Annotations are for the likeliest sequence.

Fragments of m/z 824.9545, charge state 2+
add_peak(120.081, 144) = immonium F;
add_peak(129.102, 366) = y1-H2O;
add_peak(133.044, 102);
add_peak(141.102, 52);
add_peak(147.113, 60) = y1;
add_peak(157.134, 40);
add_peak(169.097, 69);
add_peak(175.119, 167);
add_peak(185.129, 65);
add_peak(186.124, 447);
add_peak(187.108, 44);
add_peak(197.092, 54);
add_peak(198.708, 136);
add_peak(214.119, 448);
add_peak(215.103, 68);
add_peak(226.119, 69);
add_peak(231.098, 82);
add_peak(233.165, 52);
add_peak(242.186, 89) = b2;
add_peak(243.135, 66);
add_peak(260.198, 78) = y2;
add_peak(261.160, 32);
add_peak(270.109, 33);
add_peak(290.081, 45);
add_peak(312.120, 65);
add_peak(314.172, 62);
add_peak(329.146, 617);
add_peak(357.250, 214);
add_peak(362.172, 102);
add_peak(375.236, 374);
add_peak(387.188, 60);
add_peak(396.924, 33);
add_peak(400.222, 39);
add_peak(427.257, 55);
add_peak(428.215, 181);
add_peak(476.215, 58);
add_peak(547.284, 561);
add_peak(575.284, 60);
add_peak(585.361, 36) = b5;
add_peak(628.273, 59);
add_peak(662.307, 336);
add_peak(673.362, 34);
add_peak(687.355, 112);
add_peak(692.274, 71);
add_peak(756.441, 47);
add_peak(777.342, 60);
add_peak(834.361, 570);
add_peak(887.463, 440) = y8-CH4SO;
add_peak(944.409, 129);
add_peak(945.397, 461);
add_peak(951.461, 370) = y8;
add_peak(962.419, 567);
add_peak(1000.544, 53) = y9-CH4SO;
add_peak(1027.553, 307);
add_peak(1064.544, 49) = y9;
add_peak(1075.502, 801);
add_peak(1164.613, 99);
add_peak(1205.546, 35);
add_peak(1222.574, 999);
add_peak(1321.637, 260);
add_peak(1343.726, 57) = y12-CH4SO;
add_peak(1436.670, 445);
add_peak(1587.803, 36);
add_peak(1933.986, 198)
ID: IKTELLPQFGM[Oxidation]DLK
Assignment confidence: 90%
Modifications: oxidation on M11
Molecular formula: C75H125N17O22S
Calculated monoisotopic mass: 1647.8906 Da
Matched intensity: 15%
Bond coverage: 5 of 13
Protein match: glycerophosphodiester phosphodiesterase (glpQ, A0AAE6IW36)
Protein positions: 213-226
Observed mass: 1647.894 Da
Order not fixed by the main ion series: I1-K2, T3-L5, P7-D12
Probable second peptide in the scan: NVDVFIQGDDGDSIR, 2+, precursor 825.39. Ions: y1 175.119, b2 214.119, b3 329.146, y3 375.236, b4 428.215, y5 547.284, b5 575.284, y6 662.307, y7 777.342, y8 834.361, y9 962.419, y10 1075.502, y11 1222.574, y12 1321.637, y13 1436.670

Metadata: Experimental condition: organism: Treponema phagedenis; material: cell pellet. Proteolytic enzyme: trypsin. Instrument of acquisition: Q Exactive.